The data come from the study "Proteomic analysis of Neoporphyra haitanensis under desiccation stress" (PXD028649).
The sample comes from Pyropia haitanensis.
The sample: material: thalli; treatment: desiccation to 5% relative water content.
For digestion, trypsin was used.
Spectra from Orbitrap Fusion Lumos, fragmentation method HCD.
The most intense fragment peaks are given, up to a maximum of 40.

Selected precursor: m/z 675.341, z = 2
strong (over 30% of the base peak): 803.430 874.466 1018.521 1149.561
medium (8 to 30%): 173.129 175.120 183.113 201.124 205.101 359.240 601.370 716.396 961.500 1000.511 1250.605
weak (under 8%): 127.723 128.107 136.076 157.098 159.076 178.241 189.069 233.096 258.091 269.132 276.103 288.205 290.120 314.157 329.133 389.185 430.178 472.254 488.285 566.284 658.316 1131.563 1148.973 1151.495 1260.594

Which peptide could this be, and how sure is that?
VTMGSASDLEALR, 99%

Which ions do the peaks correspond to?
175.120 (y1 +R), 288.205 (y2 +L), 359.240 (y3 +A), 488.285 (y4 +E), 601.370 (y5 +L), 716.396 (y6 +D), 803.430 (y7 +S), 874.466 (y8 +A), 961.500 (y9 +S), 1018.521 (y10 +G), 1149.561 (y11 +M), 1250.605 (y12 +T), 201.124 (b2 +VT), 389.185 (b4 +MG), 1000.511 (y10-H2O), 566.284 (y11-H2O²⁺), 183.113 (b2-H2O), 314.157 (b3-H2O), 173.129 (a2), 159.076 (int. SA), 189.069 (int. MG), 205.101 (int. TM-CO), 233.096 (int. TM), 258.091 (int. MGS-H2O), 276.103 (int. MGS), 290.120 (int. TMG)

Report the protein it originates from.
Uncharacterized protein (I4F81_010392, A0ACC3CCR9, Pyropia yezoensis), residues 419 to 431.

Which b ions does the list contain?
b2 and b4.

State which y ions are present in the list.
y1, y2, y3, y4, y5, y6, y7, y8, y9, y10, y11 and y12.